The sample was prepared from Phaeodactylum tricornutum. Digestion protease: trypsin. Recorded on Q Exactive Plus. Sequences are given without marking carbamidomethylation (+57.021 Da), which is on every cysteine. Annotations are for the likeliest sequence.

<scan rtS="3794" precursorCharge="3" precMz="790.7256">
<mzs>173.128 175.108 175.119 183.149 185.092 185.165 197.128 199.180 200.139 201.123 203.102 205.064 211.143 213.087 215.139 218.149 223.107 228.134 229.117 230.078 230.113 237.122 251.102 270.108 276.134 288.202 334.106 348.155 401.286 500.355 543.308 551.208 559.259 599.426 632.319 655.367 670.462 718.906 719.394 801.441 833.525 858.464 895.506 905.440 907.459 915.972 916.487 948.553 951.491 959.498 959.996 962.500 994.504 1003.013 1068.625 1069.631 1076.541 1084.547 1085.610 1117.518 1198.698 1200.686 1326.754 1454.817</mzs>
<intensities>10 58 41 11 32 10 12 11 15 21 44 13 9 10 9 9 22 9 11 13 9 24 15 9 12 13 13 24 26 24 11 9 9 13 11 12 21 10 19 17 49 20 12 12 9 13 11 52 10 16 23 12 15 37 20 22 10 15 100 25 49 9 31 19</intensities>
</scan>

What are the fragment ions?
175.119 -> y1, 288.202 -> y2, 401.286 -> y3, 500.355 -> y4, 599.426 -> y5, 670.462 -> y6, 833.525 -> y7, 948.553 -> y8, 1085.610 -> y9, 543.308 -> y9²⁺, 1198.698 -> y10, 1326.754 -> y11, 1454.817 -> y12, 801.441 -> y13²⁺, 858.464 -> y14²⁺, 915.972 -> y15²⁺, 959.498 -> y16²⁺, 1003.013 -> y17²⁺, 1084.547 -> y18²⁺, 203.102 -> b2, 655.367 -> y11-NH3²⁺, 718.906 -> y12-H2O²⁺, 719.394 -> y12-NH3²⁺, 907.459 -> y15-NH3²⁺, 994.504 -> y17-NH3²⁺, 185.092 -> b2-H2O, 348.155 -> b3-H2O, 175.108 -> a2, 223.107 -> internal YS-CO, 230.078 -> internal DN, 251.102 -> internal YS, 276.134 -> internal FQ, 959.996 -> y16²⁺ iso1

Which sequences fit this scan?
TTYSSDNFQQLHDYAVVLIR 99%

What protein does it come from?
glutamine--tRNA ligase (PTTT1_LOCUS11366, A0A8J9X1D8), residues 119 to 138.